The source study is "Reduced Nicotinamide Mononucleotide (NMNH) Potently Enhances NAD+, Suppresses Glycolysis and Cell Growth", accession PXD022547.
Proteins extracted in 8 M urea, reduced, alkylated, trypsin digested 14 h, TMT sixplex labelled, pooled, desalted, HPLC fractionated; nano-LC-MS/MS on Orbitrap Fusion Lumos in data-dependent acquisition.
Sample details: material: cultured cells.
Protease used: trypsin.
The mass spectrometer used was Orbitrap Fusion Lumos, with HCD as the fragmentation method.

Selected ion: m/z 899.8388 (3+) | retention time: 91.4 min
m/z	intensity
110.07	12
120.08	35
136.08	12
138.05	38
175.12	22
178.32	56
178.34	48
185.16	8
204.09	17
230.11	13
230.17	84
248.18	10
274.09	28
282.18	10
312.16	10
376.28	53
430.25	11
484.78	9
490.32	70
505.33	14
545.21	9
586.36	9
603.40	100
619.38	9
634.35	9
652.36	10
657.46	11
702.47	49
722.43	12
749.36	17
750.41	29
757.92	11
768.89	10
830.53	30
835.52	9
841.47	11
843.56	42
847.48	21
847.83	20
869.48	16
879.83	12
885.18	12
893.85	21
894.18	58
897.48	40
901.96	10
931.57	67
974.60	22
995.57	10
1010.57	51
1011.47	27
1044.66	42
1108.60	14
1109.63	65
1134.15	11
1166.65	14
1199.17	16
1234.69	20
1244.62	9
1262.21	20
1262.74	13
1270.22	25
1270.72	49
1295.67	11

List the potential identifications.
FK[TMT6plex]NMFLVGEGDSVITQVLNK[TMT6plex]
Certainty: 0.99

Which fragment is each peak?
ion	m/z
y3	603.40
cleaved tag	230.17
y2	490.32
y6	931.57
b7	1109.63
y1	376.28
b6	1010.57
y4	702.47
y7	1044.66
b5	897.48
imm F	120.08
y5	830.53
b4	750.41
b2	505.33
b8	1166.65
int. TQ	230.11
b12-H2O²⁺	768.89

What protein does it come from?
PC4 and SFRS1-interacting protein (PSIP1, O75475), residues 423 to 442.